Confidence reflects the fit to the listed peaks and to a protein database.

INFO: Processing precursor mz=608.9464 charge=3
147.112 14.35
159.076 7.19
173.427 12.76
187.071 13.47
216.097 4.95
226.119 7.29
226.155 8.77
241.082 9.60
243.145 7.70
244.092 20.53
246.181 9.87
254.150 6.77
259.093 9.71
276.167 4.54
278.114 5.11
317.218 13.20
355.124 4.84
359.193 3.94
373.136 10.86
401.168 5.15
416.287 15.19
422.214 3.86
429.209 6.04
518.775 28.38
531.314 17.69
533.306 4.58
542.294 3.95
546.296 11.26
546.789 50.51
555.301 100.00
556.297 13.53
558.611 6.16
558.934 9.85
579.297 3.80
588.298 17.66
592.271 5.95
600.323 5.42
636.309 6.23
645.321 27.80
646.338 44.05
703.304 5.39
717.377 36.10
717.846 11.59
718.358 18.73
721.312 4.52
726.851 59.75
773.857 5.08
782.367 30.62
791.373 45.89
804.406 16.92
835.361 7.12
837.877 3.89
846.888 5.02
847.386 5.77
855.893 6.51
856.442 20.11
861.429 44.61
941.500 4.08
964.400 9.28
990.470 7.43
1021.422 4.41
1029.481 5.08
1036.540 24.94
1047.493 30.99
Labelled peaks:
- 147.112: y1
- 159.076: internal SA
- 187.071: internal GE
- 216.097: a3
- 241.082: internal EE-H2O
- 243.145: internal NK
- 244.092: b3
- 246.181: y2
- 259.093: internal EE
- 278.114: internal YN
- 317.218: y3
- 355.124: b4-H2O
- 359.193: y7++
- 373.136: b4
- 401.168: internal ADDV
- 416.287: y4
- 422.214: y9-H2O++
- 429.209: internal NKGE
- 531.314: y5
- 579.297: y12-H2O++
- 588.298: y12++
- 636.309: y13-H2O++
- 645.321: y13++
- 646.338: y6
- 717.377: y7
- 717.846: y14-H2O++
- 726.851: y14++
- 782.367: y15-H2O++
- 791.373: y15++
- 804.406: y8
- 835.361: b8
- 846.888: y16-H2O++
- 847.386: y16-NH3++
- 855.893: y16++
- 861.429: y9
- 964.400: b9
- 990.470: y10
- 1021.422: b10
- 1029.481: y11-H2O
- 1047.493: y11
First choice: GGEEYNKGEGSADDVAVK
P(correct): 0.99
Mass error: +0.0 ppm
Intensity explained: 62%
Bonds covered: 16 of 17
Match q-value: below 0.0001
Source protein: ABC transporter, substrate-binding protein, family 5 (CLOSTASPAR_05381, C0D7Y4)
Protein positions: 154-171
Species: [Clostridium] asparagiforme
Observed mass: 1823.817 Da
Residues whose order the peaks leave open: none

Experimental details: Recorded for this sample: material: cell lysate; treatment: vehicle (DMSO); time: 4 h. enzyme=trypsin. Instrument: Orbitrap Fusion.